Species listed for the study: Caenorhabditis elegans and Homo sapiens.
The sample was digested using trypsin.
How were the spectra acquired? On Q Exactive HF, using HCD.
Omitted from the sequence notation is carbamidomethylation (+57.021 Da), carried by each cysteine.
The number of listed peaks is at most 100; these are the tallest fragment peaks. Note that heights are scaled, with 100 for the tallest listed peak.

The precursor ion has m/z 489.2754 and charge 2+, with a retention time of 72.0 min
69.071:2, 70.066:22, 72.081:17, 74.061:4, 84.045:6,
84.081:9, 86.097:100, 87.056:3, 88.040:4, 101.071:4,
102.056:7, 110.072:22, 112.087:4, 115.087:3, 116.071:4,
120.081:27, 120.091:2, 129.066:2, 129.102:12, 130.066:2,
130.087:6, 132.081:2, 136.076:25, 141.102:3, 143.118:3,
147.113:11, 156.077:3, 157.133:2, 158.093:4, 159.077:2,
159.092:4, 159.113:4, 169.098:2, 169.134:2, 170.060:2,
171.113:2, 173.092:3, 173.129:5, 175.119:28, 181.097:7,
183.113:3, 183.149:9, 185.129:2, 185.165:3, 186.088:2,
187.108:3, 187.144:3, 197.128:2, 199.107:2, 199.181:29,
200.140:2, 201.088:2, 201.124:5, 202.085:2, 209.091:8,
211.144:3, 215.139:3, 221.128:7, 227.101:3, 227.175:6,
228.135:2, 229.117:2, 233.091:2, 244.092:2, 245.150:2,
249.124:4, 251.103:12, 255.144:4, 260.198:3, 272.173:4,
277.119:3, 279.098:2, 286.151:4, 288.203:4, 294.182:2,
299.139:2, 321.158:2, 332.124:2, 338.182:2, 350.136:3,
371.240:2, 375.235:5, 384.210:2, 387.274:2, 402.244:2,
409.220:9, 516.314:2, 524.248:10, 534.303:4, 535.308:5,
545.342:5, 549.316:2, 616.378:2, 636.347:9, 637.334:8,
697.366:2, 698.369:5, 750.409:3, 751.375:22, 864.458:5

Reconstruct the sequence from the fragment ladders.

The 2+ precursor ion, m/z 489.2754, has neutral mass 976.536 Da.

Reading the y ions from the C-terminus, with water plus a proton (19.018) as the start:
y1 175.119: +156.101 = R
y3 402.244: +227.125 = a gap that fits A + R, or L/I + N, or Q + V (order open)
y4 549.316: +147.072 = F
y5 636.347: +87.031 = S
y6 751.375: +115.028 = D
y7 864.458: +113.083 = L/I
Between the last y ion and the whole peptide (MH+): 113.09 = L/I

That gives LLDSF{227.125}R; these steps do not settle the rest. I and L are not distinguished.

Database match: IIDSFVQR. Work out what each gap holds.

227.125 Da is VQ, whose residues add up to 227.127.
The whole peptide comes to 976.534 Da, against 976.536 measured.

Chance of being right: 99%
Assigned peaks: y(1) (175.119), y(3) (402.244), y(4) (549.316), y(5) (636.347), y(6) (751.375), y(7) (864.458), b(2) (227.175), y(1)-NH3 (158.093), y(2)-NH3 (286.151), a(2) (199.181), DSF-H2O internal (332.124), DSF internal (350.136), V immonium (72.081), Q-NH3 immonium (84.045), L/I immonium (86.097), D immonium (88.040), Q immonium (101.071), R-NH3 immonium (112.087), F immonium (120.081)